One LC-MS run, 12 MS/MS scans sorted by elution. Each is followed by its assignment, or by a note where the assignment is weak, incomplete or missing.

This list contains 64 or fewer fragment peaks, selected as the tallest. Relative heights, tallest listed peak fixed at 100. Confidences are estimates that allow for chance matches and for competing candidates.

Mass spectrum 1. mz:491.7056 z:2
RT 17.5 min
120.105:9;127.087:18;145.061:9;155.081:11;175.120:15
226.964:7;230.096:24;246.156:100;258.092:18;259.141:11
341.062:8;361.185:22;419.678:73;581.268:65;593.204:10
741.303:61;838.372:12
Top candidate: SGPC(+57.02)GYN(+0.98)AR
ID confidence: 99%
Also possible: n/a
PTMs: carbamidomethylation on C4 and deamidation on N7
Monoisotopic mass: 981.3974 Da
Mass error: -0.8 ppm
Intensity explained: 90%
Backbone bonds with an ion: 6 of 8
Taxon: Aspergillus oryzae
Stretches of unproven order: S1-G2, G5-Y6
Peaks accounted for: 246.156 y(2), 419.678 y(7) 2+, 581.268 y(5), 741.303 y(6), 230.096 int. PC(+57.02)-CO, 361.185 y(3), 127.087 int. GP-CO, 258.092 int. PC(+57.02), 175.120 y(1), 155.081 int. GP, 593.204 int. PC(+57.02)GYN(+0.98), 145.061 b(2)

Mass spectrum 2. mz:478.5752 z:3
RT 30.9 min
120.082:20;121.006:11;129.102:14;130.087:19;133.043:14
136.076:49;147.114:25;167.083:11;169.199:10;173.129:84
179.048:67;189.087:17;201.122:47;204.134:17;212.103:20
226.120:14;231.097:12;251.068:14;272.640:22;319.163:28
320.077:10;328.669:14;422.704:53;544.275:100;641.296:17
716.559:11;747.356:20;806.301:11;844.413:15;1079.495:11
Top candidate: TVYSNPNIPQDGK isolated at M+1
ID confidence: 90%
Also possible: n/a
PTMs: none
Monoisotopic mass: 1431.6994 Da
Intensity explained: 57%
Backbone bonds with an ion: 5 of 12
Taxon: Aspergillus oryzae
Stretches of unproven order: T1-V2, Y3-I8, P9-Q10
Peaks accounted for: 544.275 y(5), 173.129 a(2), 136.076 immonium Y, 201.122 b(2), 319.163 y(3), 147.114 y(1), 272.640 y(5) 2+, 212.103 int. NP, 130.087 y(1)-NH3, 204.134 y(2), 226.120 int. PQ, 129.102 y(1)-H2O

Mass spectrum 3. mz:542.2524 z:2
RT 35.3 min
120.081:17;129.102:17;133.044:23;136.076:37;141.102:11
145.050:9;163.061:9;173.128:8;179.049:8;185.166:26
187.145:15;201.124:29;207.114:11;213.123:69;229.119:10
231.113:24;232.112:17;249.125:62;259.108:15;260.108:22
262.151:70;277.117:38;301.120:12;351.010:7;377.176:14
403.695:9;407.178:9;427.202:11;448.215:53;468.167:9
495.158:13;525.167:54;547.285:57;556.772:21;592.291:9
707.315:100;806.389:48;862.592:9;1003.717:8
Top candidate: EFVC(+57.02)VADSR isolated at M+1
ID confidence: 99%
Also possible: n/a
PTMs: carbamidomethylation on C4
Monoisotopic mass: 1081.4862 Da
Intensity explained: 55%
Backbone bonds with an ion: 6 of 8
Taxon: Aspergillus oryzae
Stretches of unproven order: E1-F2, S8-R9
Peaks accounted for: 707.315 y(6), 262.151 y(2), 249.125 a(2), 547.285 y(5), 448.215 y(4), 806.389 y(7), 277.117 b(2), 133.044 immonium C(cam), 260.108 int. VC(+57.02), 232.112 int. VC(+57.02)-CO, 120.081 immonium F, 259.108 b(2)-H2O, 377.176 y(3), 403.695 y(7) 2+

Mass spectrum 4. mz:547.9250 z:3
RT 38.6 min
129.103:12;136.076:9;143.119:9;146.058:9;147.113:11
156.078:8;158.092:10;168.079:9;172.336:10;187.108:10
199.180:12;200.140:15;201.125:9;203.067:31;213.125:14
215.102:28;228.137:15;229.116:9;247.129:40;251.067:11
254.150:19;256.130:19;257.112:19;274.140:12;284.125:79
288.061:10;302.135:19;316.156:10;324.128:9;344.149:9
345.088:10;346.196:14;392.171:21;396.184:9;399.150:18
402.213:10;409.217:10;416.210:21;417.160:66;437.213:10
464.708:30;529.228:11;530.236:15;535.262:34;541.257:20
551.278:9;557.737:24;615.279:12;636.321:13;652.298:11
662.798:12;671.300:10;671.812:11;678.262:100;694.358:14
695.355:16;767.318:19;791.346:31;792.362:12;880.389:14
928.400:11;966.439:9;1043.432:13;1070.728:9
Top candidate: QGINLADHIGNDC(+57.02)GR isolated at M+2
ID confidence: 98%
Also possible: n/a
PTMs: carbamidomethylation on C13
Monoisotopic mass: 1638.7533 Da
Intensity explained: 29%
Backbone bonds with an ion: 7 of 14
Taxon: Aspergillus oryzae
Stretches of unproven order: Q1-I3, N4-L5, G10-D12, C13-R15
Peaks accounted for: 678.262 y(6), 791.346 y(7), 464.708 y(8) 2+, 557.737 y(10) 2+, 416.210 b(8)-H2O 2+, 392.171 y(3), 541.257 parent-H2O 3+, 694.358 b(7)-H2O, 1043.432 y(9), 928.400 y(8), 671.300 y(12) 2+, 158.092 a(2), 437.213 int. LADH, 168.079 b(2)-H2O, 324.128 int. ADH

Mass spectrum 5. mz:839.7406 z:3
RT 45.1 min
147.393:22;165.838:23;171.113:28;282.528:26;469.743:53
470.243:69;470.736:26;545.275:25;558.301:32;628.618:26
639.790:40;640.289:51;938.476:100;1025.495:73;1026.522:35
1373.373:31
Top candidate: VAEGEDSHAGPVELVSPPADAPAGSR isolated at M+2
ID confidence: 60%
Also possible: something unlisted, probability 40%
Peaks accounted for: 938.476 y(10), 1025.495 y(11), 470.243 y(5)-NH3, 469.743 y(10) 2+, 640.289 b(13) 2+ iso1, 639.790 b(13) 2+, 558.301 y(6), 171.113 b(2)

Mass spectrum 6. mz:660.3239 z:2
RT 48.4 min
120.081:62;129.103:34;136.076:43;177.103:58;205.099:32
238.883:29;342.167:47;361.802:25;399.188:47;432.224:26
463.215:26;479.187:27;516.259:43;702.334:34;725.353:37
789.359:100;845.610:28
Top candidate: GFLNVSGEPRPM(+15.99)
ID confidence: 75%
Also possible: GFLNVSGEP(+15.99)RPM, probability 5%; GFLNVSGEPRP(+15.99)M, probability 5%; something unlisted, probability 15%
The peaks do not settle the modification site.
Taxon: Aspergillus oryzae
Peaks accounted for for the leading candidate: 789.359 y(7), 120.081 immonium F, 177.103 a(2), 516.259 y(4), 702.334 y(6), 205.099 b(2), 432.224 b(4)

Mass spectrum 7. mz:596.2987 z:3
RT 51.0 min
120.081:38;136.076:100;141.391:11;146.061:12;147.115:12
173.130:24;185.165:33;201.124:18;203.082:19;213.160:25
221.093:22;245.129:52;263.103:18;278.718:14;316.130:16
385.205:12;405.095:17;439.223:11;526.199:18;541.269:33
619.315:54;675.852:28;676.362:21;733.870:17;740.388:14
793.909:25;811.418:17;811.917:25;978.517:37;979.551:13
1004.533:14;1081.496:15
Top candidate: YGVDLGVFGHVHNSQR isolated at M+2
ID confidence: 90%
Also possible: n/a
PTMs: none
Monoisotopic mass: 1783.8754 Da
Intensity explained: 46%
Backbone bonds with an ion: 7 of 15
Taxon: Aspergillus oryzae
Stretches of unproven order: V3-D4, G6-V7, F8-G9, V11-R16
Peaks accounted for: 136.076 immonium Y, 619.315 y(11) 2+, 120.081 immonium F, 541.269 y(9) 2+, 675.852 y(12) 2+, 811.917 y(15) 2+ iso1, 221.093 b(2), 203.082 b(2)-H2O, 811.418 y(15) 2+, 740.388 y(6), 439.223 y(7) 2+

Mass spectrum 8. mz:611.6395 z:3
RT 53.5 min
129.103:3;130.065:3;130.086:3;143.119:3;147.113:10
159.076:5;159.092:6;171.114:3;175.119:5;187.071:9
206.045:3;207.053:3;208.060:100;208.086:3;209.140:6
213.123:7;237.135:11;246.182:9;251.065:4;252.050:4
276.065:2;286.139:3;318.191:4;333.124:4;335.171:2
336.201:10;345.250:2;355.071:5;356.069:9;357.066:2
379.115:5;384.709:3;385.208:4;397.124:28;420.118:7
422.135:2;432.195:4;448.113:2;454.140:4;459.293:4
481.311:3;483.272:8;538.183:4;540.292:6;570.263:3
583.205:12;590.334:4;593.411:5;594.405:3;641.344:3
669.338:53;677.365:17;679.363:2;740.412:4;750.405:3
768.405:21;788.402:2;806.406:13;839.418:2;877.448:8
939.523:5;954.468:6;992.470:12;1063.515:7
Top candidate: HVVFGEVADAESMNVVK isolated at M+2
ID confidence: 99%
Also possible: n/a
PTMs: none
Monoisotopic mass: 1829.8982 Da
Intensity explained: 52%
Backbone bonds with an ion: 15 of 16
Taxon: Aspergillus oryzae
Stretches of unproven order: H1-V2
Peaks accounted for: 669.338 b(6), 768.405 b(7), 677.365 y(6), 806.406 y(7), 992.470 y(9), 237.135 b(2), 147.113 y(1), 336.201 b(3), 187.071 int. GE, 246.182 y(2), 483.272 b(4), 877.448 y(8), 1063.515 y(10), 954.468 b(9), 540.292 b(5), 209.140 a(2), 159.076 int. GE-CO, 385.208 b(7) 2+ iso1, 459.293 y(4), 333.124 int. SMN, 590.334 y(5), 318.191 b(3)-H2O, 432.195 int. SMNV, 740.412 a(7), 143.119 int. VA-CO, 750.405 b(7)-H2O, 641.344 a(6), 129.103 y(1)-H2O, 384.709 b(7) 2+, 130.086 y(1)-NH3, 286.139 int. GEV, 171.114 int. VA, 345.250 y(3), 335.171 b(6) 2+, 788.402 y(7)-H2O

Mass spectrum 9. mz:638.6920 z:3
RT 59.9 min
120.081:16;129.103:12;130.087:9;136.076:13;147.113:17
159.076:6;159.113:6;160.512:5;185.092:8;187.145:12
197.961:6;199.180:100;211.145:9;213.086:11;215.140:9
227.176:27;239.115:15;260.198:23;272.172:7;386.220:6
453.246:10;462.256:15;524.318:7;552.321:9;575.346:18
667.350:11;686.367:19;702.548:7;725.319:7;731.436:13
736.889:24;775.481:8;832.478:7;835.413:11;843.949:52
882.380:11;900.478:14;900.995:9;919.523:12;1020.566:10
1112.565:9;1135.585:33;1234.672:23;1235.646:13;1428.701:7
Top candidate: IITITHVDTSTGVLSDIK isolated at M+1
ID confidence: 99%
Also possible: n/a
PTMs: none
Monoisotopic mass: 1912.0517 Da
Intensity explained: 71%
Backbone bonds with an ion: 14 of 17
Taxon: Aspergillus oryzae
Stretches of unproven order: T3-I4, G12-V13, S15-D16
Peaks accounted for: 199.180 a(2), 843.949 y(16) 2+, 1135.585 y(11), 227.176 b(2), 736.889 y(14) 2+, 260.198 y(2), 1234.672 y(12), 686.367 y(13) 2+, 575.346 y(5), 147.113 y(1), 239.115 int. TH, 462.256 y(4), 900.478 y(17) 2+, 731.436 y(7), 919.523 y(9), 129.103 y(1)-H2O, 187.145 int. IT-CO, 453.246 int. TITH, 1020.566 y(10), 215.140 int. IT, 130.087 y(1)-NH3, 832.478 y(8), 159.076 int. TG

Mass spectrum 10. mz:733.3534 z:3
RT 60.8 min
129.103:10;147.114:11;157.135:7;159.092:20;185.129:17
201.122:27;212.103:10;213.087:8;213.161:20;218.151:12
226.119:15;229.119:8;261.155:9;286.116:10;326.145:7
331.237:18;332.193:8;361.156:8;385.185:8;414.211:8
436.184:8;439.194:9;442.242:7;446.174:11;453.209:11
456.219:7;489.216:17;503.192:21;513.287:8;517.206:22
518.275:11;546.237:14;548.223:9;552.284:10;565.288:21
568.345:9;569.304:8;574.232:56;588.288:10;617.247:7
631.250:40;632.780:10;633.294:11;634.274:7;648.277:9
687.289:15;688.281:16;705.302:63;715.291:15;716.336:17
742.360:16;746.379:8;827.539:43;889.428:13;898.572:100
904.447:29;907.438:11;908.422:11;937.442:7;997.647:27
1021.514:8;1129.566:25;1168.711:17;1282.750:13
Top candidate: VGVWAGGDPNNPQGTIDWAGGK isolated at M+2
ID confidence: 85%
Also possible: VGVWAGGDPNN(+0.98)PQGTIDWAGGK isolated at M+1, probability 5%; VGVWAGGDPN(+0.98)NPQGTIDWAGGK isolated at M+1, probability 5%
The 1 Da shift has two readings: isotope or deamidation.
PTMs: none
Monoisotopic mass: 2195.0396 Da
Intensity explained: 19%
Backbone bonds with an ion: 11 of 21
Taxon: Aspergillus oryzae
Stretches of unproven order: V1-W4, G6-D8, P9-N11, P12-Q13, G14-T15
Peaks accounted for for the leading candidate: 904.447 y(9), 1129.566 y(11), 565.288 y(11) 2+, 159.092 immonium W, 742.360 b(8), 147.114 y(1), 518.275 y(5), 633.294 y(6), 129.103 a(2), 552.284 b(6)-H2O, 261.155 y(3), 746.379 y(7), 332.193 y(4), 513.287 b(5), 442.242 b(4)

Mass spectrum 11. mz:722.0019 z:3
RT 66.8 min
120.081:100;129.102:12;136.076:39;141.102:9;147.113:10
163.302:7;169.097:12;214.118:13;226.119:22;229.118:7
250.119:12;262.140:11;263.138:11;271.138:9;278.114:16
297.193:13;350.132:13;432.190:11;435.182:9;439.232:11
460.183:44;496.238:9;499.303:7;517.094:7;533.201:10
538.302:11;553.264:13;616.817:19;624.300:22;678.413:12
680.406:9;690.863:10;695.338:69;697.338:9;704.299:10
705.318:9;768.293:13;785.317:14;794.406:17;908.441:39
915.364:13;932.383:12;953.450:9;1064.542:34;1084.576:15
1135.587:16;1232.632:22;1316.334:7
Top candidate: FSDYNSAFPAGVNVAATW(+3.99)DK
ID confidence: 90%
Also possible: n/a
PTMs: oxidation to kynurenine on W18
Monoisotopic mass: 2162.9909 Da
Mass error: -3.2 ppm
Intensity explained: 73%
Backbone bonds with an ion: 12 of 19
Taxon: Aspergillus oryzae
Stretches of unproven order: F1-D3, Y4-A7, G11-V12, T17-W18
Peaks accounted for: 120.081 immonium F, 695.338 y(6), 136.076 immonium Y, 908.441 y(8), 1064.542 y(10), 226.119 int. PAG, 1232.632 y(12), 624.300 y(5), 616.817 y(12) 2+, 794.406 y(7), 1135.587 y(11), 278.114 int. YN, 785.317 b(7), 553.264 y(4), 768.293 b(7)-NH3, 214.118 int. VN, 350.132 b(3), 915.364 b(8)-NH3, 169.097 int. PA, 129.102 y(1)-H2O, 932.383 b(8), 250.119 int. YN-CO, 439.232 int. PAGVN, 538.302 int. PAGVNV, 262.140 y(2), 147.113 y(1), 141.102 int. PA-CO, 435.182 y(3)-NH3

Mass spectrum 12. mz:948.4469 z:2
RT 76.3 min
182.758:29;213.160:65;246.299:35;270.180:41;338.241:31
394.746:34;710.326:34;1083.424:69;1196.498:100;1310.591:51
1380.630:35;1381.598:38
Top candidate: VLGVM(+15.99)ALLDEEETDW(+31.99)K
ID confidence: 35%
Also possible: something unlisted, probability 65%
Peaks accounted for: 1196.498 y(9), 1083.424 y(8), 213.160 b(2), 270.180 b(3), 1380.630 y(11)

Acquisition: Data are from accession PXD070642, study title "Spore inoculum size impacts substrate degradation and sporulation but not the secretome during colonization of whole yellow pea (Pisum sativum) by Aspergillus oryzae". Organisms in this study: Lathyrus oleraceus and Aspergillus oryzae RIB40. Aqueous extracts of colonized peas; SDC lysis, TCEP/CAA reduction-alkylation, Lys-C/trypsin digestion, C18 cleanup; nanoLC C18 85 min gradient, Orbitrap Exploris 480 DDA HCD, technical triplicates. Sample details: material: aqueous extract of colonized pea; time: 7 days; medium: whole yellow pea (solid-state fermentation). Proteins were subjected to digestion with trypsin. Spectra were acquired on Orbitrap Exploris 480.